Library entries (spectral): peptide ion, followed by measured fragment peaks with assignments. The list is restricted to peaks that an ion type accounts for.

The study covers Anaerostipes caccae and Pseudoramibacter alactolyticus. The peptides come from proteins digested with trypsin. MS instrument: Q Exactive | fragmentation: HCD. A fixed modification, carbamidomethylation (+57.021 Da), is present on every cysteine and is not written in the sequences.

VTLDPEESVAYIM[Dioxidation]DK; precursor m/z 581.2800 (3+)
129.102:73 <y1-H2O>
130.086:20 <y1-NH3>
136.075:57 <imm Y>
147.113:46 <y1>
173.128:66 <a2>
183.112:38 <b2-H2O>
201.123:100 <b2>
262.142:26 <y2>
296.197:16 <b3-H2O>
330.167:20 <internal TLD>
342.131:17 <internal DPE>
348.189:24 <internal AYI>
356.145:96 <internal PEE>
425.168:62 <y3>
429.236:30 <b4>
443.176:20 <internal PEES>
471.171:25 <internal DPEE>
637.318:30 <b6-H2O>
655.334:36 <b6>
701.320:63 <y5>
772.342:90 <y6>
784.373:30 <b7>
853.392:72 <b8-H2O>
871.405:49 <b8>
Assignment confidence: 90%

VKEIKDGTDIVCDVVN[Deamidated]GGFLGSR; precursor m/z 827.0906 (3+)
175.119:7 <y1>
211.144:6 <b2-NH3>
228.171:7 <b2>
276.065:10 <internal CD>
319.173:6 <y3>
357.213:8 <b3>
375.134:18 <internal VCD>
470.296:5 <b4>
474.205:5 <internal VCDV>
493.766:9 <b9++>
550.305:12 <b10++>
636.354:8 <y6>
693.369:43 <y7>
737.359:23 <b13++>
786.894:9 <b14++>
808.396:100 <y8>
871.491:5 <b8>
907.464:85 <y9>
932.448:7 <y18-H2O++>
986.518:11 <b9>
1006.539:18 <y10>
1099.597:26 <b10>
1121.555:20 <y11>
1198.661:20 <b11>
1281.589:33 <y12>
1380.666:6 <y13>
1473.702:6 <b13>
1572.804:7 <b14>
Assignment confidence: 99%

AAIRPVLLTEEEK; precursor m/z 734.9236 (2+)
102.055:40 <imm E>
112.088:11 <imm R-NH3>
115.087:8 <a2>
129.102:100 <y1-H2O>
130.086:53 <y1-NH3>
147.113:95 <y1>
197.129:13 <internal PV>
203.103:7 <internal TE-CO>
213.088:14 <internal TE-H2O>
231.098:21 <internal TE>
258.144:61 <y2-H2O>
259.093:15 <internal EE>
276.155:61 <y2>
360.141:8 <internal TEE>
387.189:29 <y3-H2O>
405.200:21 <y3>
412.268:30 <b4>
459.304:21 <b9-H2O++>
534.243:21 <y4>
608.387:11 <b6>
635.287:16 <y5>
693.476:11 <a7>
721.468:46 <b7>
725.916:21 <prec-H2O++>
748.371:11 <y6>
834.557:62 <b8>
917.590:12 <b9-H2O>
935.605:26 <b9>
1036.652:24 <a10>
1057.580:29 <y9>
1064.647:85 <b10>
1193.689:74 <b11>
1196.666:12 <y10-NH3>
1294.734:21 <a12>
1322.729:49 <b12>
Assignment confidence: 99%